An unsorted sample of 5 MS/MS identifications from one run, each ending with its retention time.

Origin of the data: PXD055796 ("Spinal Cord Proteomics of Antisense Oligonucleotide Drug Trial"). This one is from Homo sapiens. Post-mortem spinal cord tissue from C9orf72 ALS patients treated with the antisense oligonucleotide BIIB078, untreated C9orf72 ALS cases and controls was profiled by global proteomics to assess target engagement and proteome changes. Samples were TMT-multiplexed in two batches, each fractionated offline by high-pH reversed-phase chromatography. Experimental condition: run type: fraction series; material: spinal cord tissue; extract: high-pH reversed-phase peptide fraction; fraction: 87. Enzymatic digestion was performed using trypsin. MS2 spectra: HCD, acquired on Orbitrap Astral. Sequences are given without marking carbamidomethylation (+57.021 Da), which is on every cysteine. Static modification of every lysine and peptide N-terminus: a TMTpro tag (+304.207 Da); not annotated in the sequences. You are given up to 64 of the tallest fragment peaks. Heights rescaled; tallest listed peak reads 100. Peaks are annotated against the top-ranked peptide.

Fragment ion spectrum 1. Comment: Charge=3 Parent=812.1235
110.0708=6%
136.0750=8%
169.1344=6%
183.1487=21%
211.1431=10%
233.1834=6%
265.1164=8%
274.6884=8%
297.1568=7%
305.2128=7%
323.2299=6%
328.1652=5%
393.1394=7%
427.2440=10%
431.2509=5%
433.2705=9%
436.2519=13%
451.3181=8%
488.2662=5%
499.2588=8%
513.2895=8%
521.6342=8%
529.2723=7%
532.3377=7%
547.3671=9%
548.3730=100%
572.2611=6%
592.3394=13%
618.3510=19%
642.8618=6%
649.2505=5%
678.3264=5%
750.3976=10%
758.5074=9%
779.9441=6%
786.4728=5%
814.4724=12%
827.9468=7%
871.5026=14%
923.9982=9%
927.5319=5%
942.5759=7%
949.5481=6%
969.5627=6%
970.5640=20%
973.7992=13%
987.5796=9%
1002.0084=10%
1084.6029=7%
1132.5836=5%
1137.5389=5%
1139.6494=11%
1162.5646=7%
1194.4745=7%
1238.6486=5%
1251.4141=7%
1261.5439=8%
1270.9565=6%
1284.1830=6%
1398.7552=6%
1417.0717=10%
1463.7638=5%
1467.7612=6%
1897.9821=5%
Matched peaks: 451.3181 is y1 +K, 548.3730 is y2 +P, 274.6884 is y2²⁺, 758.5074 is y4 +PI, 987.5796 is y7 +GGD, 433.2705 is b1 +Q, 618.3510 is b3 +QG, 814.4724 is b5 +PV, 871.5026 is b6 +G, 970.5640 is b7 +V, 1084.6029 is b8 +N, 969.5627 is y7-H2O, 786.4728 is a5, 393.1394 is internal-YGGD, 136.0750 is Y immonium, 305.2128 is whole tag
Leading candidate: QQGPVGVNVTYGGDPIPK, firm
tR = 8.4 min

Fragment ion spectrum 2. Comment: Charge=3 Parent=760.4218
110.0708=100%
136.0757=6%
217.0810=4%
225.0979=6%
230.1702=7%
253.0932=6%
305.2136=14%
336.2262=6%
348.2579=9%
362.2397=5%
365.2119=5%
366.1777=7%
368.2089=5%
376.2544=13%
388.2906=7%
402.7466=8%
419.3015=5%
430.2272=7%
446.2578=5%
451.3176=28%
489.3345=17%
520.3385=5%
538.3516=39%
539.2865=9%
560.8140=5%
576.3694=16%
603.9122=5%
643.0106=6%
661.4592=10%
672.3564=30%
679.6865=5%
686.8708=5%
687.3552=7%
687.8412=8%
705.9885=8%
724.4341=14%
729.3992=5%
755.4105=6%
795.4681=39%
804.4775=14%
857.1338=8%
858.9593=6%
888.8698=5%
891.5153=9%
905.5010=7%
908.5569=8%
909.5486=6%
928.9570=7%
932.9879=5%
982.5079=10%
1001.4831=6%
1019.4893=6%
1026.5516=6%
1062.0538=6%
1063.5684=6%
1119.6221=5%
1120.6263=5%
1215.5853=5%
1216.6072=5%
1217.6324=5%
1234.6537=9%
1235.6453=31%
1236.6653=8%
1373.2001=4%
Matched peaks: 451.3176 is y1 +K, 538.3516 is y2 +S, 724.4341 is y3 +W, 795.4681 is y4 +A, 908.5569 is y5 +L, 376.2544 is b1 +A, 489.3345 is b2 +L, 576.3694 is b3 +S, 804.4775 is b5 +ID, 891.5153 is b6 +S, 1119.6221 is b8 +VE, 1234.6537 is b9 +D, 520.3385 is y2-H2O, 729.3992 is y10-H2O²⁺, 348.2579 is a1, 225.0979 is internal-DH-CO, 253.0932 is internal-DH, 366.1777 is internal-DHL, 110.0708 is H immonium, 305.2136 is whole tag, 1120.6263 is b8 iso1
Leading candidate: ALSIDSVEDHLAWSK, firm
tR = 10.9 min

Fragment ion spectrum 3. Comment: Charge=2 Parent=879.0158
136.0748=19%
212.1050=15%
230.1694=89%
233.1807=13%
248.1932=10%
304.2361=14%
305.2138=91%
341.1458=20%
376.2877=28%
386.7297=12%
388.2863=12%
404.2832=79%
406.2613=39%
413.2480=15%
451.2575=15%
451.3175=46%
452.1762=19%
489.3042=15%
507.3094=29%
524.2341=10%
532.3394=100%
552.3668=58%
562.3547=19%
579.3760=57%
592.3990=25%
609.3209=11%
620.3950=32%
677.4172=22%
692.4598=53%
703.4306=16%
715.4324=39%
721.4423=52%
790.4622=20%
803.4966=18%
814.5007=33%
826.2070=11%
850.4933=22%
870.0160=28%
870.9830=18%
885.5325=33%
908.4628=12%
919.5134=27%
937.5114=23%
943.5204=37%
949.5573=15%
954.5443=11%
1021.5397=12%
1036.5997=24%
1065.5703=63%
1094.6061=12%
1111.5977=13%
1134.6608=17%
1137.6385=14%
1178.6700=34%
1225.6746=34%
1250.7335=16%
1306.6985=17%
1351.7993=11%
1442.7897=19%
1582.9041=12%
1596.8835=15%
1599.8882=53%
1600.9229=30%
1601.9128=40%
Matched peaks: 451.3175 is y1 +K, 579.3760 is y2 +Q, 692.4598 is y3 +I, 949.5573 is y5 +EQ, 1036.5997 is y6 +S, 1137.6385 is y7 +T, 1250.7335 is y8 +L, 406.2613 is b1 +T, 507.3094 is b2 +T, 620.3950 is b3 +L, 721.4423 is b4 +T, 937.5114 is b6 +SE, 1065.5703 is b7 +Q, 1178.6700 is b8 +I, 1306.6985 is b9 +Q, 562.3547 is y2-NH3, 803.4966 is y4-NH3, 489.3042 is b2-H2O, 703.4306 is b4-H2O, 790.4622 is b5-H2O, 919.5134 is b6-H2O, 592.3990 is a3, 870.0160 is parent-H2O²⁺, 305.2138 is whole tag
Leading candidate: TTLTSEQIQK, firm
tR = 4.3 min

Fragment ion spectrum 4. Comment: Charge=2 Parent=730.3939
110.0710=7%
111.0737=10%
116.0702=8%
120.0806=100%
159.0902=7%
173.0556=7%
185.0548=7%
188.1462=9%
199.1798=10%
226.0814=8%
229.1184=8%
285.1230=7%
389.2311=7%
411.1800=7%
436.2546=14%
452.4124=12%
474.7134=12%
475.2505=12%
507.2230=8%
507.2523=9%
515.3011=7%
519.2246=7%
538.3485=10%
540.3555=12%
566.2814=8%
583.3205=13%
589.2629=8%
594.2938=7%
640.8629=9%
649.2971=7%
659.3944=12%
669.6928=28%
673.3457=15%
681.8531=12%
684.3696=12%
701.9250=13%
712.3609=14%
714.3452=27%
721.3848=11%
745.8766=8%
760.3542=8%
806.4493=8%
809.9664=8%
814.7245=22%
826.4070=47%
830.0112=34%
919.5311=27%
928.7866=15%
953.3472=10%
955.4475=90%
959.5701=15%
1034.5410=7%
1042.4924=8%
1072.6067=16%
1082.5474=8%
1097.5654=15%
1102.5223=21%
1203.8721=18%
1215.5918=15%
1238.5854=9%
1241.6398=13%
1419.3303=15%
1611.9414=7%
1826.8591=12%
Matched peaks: 436.2546 is b1 +M, 583.3205 is b2 +F, 712.3609 is b3 +E, 826.4070 is b4 +N, 955.4475 is b5 +E, 1102.5223 is b6 +F, 1215.5918 is b7 +L, 684.3696 is a3, 721.3848 is parent-H2O²⁺, 120.0806 is F immonium
Leading candidate: MFENEFLLL, firm
tR = 16.9 min

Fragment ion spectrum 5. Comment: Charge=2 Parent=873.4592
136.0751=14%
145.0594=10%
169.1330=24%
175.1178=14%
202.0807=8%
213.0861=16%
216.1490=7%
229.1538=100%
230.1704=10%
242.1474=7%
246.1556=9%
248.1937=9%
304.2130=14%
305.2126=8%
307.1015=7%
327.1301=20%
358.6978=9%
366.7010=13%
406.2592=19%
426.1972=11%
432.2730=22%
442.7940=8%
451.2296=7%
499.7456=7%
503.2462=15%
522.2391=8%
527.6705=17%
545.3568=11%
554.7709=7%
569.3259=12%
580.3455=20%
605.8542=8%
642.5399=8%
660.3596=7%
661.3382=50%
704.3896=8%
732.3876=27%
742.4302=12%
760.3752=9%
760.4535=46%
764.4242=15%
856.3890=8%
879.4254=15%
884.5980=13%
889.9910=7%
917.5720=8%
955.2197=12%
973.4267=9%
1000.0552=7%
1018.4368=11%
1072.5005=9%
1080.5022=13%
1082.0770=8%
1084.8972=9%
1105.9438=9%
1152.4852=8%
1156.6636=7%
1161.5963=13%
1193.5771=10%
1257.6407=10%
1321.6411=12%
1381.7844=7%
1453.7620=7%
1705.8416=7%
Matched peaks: 229.1538 is y2 +PI, 406.2592 is b1 +T, 569.3259 is b2 +Y, 732.3876 is b3 +Y, 879.4254 is b4 +M(+15.99), 1080.5022 is b7 +SGG, 1193.5771 is b8 +L, 1321.6411 is b9 +Q, 1257.6407 is b9-CH4SO, 1453.7620 is b11-CH4SO, 704.3896 is a3, 202.0807 is internal-SGG, 136.0751 is Y immonium, 305.2126 is whole tag
Leading candidate: TYYM(+15.99)SGGLQPVPI, firm
tR = 11.2 min